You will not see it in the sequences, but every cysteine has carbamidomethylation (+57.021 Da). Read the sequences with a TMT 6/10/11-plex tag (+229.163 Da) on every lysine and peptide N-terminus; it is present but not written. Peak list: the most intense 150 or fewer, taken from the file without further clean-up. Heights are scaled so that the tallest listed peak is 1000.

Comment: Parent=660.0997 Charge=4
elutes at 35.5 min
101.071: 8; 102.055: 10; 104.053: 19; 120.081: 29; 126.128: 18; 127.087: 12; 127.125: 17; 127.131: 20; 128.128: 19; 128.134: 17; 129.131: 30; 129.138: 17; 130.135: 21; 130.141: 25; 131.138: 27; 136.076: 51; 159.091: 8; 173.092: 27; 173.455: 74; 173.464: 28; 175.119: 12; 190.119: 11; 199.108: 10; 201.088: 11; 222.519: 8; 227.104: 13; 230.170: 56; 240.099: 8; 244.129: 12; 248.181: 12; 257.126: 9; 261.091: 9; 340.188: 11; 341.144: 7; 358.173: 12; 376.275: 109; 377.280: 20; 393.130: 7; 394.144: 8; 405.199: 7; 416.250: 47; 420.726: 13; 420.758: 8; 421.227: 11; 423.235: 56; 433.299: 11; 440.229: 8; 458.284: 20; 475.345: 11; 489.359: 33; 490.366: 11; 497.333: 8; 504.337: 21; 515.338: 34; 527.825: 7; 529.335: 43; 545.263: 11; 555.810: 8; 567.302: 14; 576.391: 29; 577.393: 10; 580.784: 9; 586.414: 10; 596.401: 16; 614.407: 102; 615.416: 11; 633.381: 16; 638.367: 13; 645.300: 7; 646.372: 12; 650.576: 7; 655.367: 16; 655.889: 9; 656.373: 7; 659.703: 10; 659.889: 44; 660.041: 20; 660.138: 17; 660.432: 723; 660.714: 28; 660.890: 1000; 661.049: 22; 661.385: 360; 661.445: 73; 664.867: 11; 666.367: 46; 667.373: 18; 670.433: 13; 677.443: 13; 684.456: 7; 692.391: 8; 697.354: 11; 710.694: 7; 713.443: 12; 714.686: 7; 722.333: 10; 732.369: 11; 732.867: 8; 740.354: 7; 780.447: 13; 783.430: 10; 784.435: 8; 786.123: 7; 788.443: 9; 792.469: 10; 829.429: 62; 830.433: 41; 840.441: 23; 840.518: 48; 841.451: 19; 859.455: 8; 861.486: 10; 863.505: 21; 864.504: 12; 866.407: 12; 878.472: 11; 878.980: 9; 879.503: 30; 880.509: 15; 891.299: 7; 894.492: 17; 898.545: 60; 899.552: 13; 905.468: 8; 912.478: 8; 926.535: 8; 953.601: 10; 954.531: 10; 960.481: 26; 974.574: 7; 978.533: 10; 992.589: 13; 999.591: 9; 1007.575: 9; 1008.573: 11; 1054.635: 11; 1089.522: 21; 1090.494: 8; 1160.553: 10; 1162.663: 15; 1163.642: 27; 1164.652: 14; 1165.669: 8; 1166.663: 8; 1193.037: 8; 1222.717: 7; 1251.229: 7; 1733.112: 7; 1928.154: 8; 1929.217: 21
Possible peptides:
1. YSSVYMEAEATALLSDTSLK | 99%
PTMs: only the fixed ones
Molecular formula: C111[13C]8H191N23[15N]2O39S
Calculated mass: 2636.3661 Da
Precursor mass error: +1.4 ppm
Intensity explained: 19%
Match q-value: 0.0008
Protein: Calcium-binding tyrosine phosphorylation-regulated protein (CABYR, O75952)
Protein's organism: Homo sapiens
Neutral mass: 2636.370 Da
Order taken from the database: Y1-S3, E9-L13
Peak identities: y1 = 376.275, y2 = 489.359, y3 = 576.391, y4 = 677.443, y5 = 792.469, y6 = 879.503, y7 = 992.589, b3 = 567.302, b4 = 666.367, b5 = 829.429, b6 = 960.481, b7 = 1089.522, b8 = 1160.553, y6-H2O = 861.486, y7-H2O = 974.574, int ATA = 244.129, immonium E = 102.055, immonium M = 104.053, immonium Y = 136.076, whole tag = 230.170, reporter ion = 126.128, reporter ion = 127.125, reporter ion = 127.131, reporter ion = 128.128, reporter ion = 128.134, reporter ion = 129.131, reporter ion = 129.138, reporter ion = 130.135, reporter ion = 130.141, reporter ion = 131.138, y1 13C = 377.280, y2 13C = 490.366, y3 13C = 577.393, b4 13C = 667.373, b5 13C = 830.433, y6 13C = 880.509
Likely interfering peptide: IDVLLDTFR (2+, m/z 660.89): y1 = 175.119, y3 = 423.235, b2 = 458.284, b4 = 670.433, y7 = 863.505, b6 = 898.545, y8 = 978.533, b7 = 999.591

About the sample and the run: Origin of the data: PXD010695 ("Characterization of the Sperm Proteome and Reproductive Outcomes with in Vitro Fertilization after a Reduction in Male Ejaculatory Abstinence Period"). Taxon: Homo sapiens. Sample conditions: material: sperm from semen; clinical group: normal. Proteins were digested with trypsin. The mass spectrometer used was Orbitrap Fusion, with HCD as the fragmentation method.